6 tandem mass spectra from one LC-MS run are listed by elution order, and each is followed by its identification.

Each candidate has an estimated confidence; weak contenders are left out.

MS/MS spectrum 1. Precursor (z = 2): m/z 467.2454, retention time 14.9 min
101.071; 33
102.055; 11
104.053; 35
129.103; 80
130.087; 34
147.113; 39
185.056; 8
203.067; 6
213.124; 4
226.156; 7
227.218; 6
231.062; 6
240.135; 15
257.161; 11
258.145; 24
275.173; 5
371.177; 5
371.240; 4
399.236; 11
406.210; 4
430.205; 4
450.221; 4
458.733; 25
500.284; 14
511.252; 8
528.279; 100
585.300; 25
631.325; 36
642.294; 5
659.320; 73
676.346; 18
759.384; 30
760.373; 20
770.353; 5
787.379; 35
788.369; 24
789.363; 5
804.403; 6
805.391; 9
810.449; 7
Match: RELEMQK
Chance of being right: 99%
Precursor neutral mass: 932.476 Da
Residues the ladder does not order: R1-L3
Peak assignments: 101.071 is imm(Q); 102.055 is imm(E); 104.053 is imm(M); 129.103 is y1-H2O; 130.087 is y1-NH3; 147.113 is y1; 257.161 is y2-H2O; 258.145 is y2-NH3; 275.173 is y2; 371.240 is a3; 399.236 is b3; 406.210 is y3; 458.733 is prec-NH3(2+); 500.284 is a4; 511.252 is b4-NH3; 528.279 is b4; 631.325 is a5; 642.294 is b5-NH3; 659.320 is b5; 759.384 is a6; 770.353 is b6-NH3; 787.379 is b6

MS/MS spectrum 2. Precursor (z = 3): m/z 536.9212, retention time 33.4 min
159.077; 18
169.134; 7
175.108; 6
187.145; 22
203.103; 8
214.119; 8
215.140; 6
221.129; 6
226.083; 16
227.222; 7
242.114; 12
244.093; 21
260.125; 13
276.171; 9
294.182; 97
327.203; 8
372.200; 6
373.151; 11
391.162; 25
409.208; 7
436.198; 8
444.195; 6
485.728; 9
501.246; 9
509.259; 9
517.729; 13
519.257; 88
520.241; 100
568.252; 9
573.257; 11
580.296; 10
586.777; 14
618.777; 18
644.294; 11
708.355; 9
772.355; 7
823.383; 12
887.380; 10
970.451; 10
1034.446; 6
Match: TGTITTFDQAHNM(+15.99)R
Chance of being right: 99%
Precursor neutral mass: 1607.742 Da
Residues the ladder does not order: T1-G2, N12-R14
Peak assignments: 159.077 is b2; 242.114 is b3-H2O; 260.125 is b3; 372.200 is y3-CH4SO; 391.162 is FDQ internal; 436.198 is y3; 444.195 is y7(2+); 485.728 is y8-CH4SO(2+); 509.259 is y4-CH4SO; 517.729 is y8(2+); 568.252 is y9(2+); 573.257 is y4; 580.296 is y5-CH4SO; 586.777 is y10-CH4SO(2+); 618.777 is y10(2+); 644.294 is y5; 708.355 is y6-CH4SO; 772.355 is y6; 823.383 is y7-CH4SO; 887.380 is y7; 970.451 is y8-CH4SO; 1034.446 is y8

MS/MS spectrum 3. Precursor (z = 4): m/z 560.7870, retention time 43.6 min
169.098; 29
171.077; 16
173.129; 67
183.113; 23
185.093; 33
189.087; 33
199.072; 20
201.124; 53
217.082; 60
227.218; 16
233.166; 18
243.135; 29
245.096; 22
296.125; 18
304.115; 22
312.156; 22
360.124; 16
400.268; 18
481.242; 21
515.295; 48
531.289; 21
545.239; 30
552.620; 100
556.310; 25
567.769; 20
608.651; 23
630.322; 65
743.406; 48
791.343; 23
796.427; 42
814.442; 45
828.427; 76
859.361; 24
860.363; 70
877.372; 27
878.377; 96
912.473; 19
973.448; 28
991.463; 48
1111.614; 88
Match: LSESPAPM(+15.99)DGKPSLAIDDRPK
Chance of being right: 90%
Precursor neutral mass: 2239.119 Da
Residues the ladder does not order: L1-S2, E3-S4, P5-A6, P7-K11, P12-L14, R19-K21
Peak assignments: 169.098 is PA internal; 173.129 is a2; 183.113 is b2-H2O; 185.093 is SP internal; 189.087 is SE-CO internal; 199.072 is SE-H2O internal; 201.124 is b2; 217.082 is SE internal; 245.096 is PM(+15.99) internal; 304.115 is SES internal; 312.156 is b3-H2O; 360.124 is PM(+15.99)D internal; 400.268 is y3; 515.295 is y4; 545.239 is PM(+15.99)DGK internal; 552.620 is y15(3+); 556.310 is y10(2+); 608.651 is y17(3+); 630.322 is y5; 743.406 is y6; 796.427 is y7-H2O; 814.442 is y7; 828.427 is y15(2+); 912.473 is y17(2+); 1111.614 is y10

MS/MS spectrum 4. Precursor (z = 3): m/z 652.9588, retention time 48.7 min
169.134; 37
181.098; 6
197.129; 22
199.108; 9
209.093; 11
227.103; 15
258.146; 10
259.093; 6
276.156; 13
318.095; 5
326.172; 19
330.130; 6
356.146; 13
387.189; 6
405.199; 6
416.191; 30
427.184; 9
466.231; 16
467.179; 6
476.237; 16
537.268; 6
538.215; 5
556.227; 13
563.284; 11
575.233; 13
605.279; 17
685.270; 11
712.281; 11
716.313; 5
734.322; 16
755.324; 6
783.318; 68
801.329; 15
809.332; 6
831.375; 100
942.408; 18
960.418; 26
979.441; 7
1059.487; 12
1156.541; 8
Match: EPKEPC[+45.9877]APVEPEEAEEK
Chance of being right: 90%
Precursor neutral mass: 1955.855 Da
Peak assignments: 169.134 is PV-CO internal; 197.129 is PV internal; 199.108 is a2; 209.093 is b2-H2O; 227.103 is b2; 258.146 is y2-H2O; 259.093 is EE internal; 276.156 is y2; 318.095 is PC[+45.9877]A internal; 326.172 is PVE internal; 330.130 is EEA internal; 356.146 is EPE internal; 387.189 is y3-H2O; 405.199 is y3; 416.191 is y7(2+); 427.184 is PEEA internal; 466.231 is b4-H2O; 476.237 is y4; 556.227 is PEEAE internal; 563.284 is b5-H2O; 605.279 is y5; 685.270 is PEEAEE internal; 712.281 is b6-H2O; 716.313 is y6-H2O; 734.322 is y6; 783.318 is b7-H2O; 801.329 is b7; 831.375 is y7; 942.408 is y8-H2O; 960.418 is y8; 979.441 is b9-H2O; 1059.487 is y9; 1156.541 is y10

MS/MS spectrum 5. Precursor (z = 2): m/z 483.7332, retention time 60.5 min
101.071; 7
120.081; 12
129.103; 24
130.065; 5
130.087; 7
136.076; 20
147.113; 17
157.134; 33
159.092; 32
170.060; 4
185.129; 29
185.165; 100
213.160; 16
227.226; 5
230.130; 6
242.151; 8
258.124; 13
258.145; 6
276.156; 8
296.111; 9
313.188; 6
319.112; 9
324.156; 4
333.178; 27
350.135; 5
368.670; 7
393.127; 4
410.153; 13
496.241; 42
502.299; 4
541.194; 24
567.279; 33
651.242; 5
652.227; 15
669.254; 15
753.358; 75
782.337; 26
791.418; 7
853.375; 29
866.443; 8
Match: IALQMNC[+45.9877]K
Chance of being right: 90%
Precursor neutral mass: 965.452 Da
Peak assignments: 101.071 is imm(Q); 129.103 is y1-H2O; 130.087 is y1-NH3; 147.113 is y1; 157.134 is a2; 185.129 is b2; 296.111 is y2; 313.188 is ALQ internal; 393.127 is y3-NH3; 410.153 is y3; 541.194 is y4; 652.227 is y5-NH3; 669.254 is y5; 782.337 is y6; 853.375 is y7

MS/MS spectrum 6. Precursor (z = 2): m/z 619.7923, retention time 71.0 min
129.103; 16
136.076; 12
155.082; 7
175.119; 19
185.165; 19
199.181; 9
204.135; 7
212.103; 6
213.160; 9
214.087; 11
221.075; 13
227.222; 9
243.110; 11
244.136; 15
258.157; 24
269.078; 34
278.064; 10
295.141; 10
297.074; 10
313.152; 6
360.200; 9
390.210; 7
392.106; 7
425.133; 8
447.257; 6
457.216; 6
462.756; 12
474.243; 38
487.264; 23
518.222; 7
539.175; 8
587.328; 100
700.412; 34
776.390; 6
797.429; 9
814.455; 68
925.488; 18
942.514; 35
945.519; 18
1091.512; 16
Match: FC[+45.9877]QNILNNAR
Chance of being right: 90%
Precursor neutral mass: 1237.570 Da
Peak assignments: 175.119 is y1; 243.110 is QN internal; 269.078 is a2; 278.064 is C[+45.9877]Q internal; 297.074 is b2; 360.200 is y3; 392.106 is C[+45.9877]QN internal; 425.133 is b3; 457.216 is y4-NH3; 474.243 is y4; 539.175 is b4; 587.328 is y5; 700.412 is y6; 797.429 is y7-NH3; 814.455 is y7; 925.488 is y8-NH3; 942.514 is y8; 1091.512 is y9

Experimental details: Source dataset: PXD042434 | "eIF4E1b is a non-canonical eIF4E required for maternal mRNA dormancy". Sample organism: Danio rerio. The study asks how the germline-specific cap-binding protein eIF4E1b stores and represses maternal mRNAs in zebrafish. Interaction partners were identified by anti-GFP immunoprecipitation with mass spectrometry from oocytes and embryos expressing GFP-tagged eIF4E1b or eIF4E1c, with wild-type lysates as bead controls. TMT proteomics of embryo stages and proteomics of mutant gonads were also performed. The peptides come from proteins digested with trypsin. MS/MS fragmentation: HCD.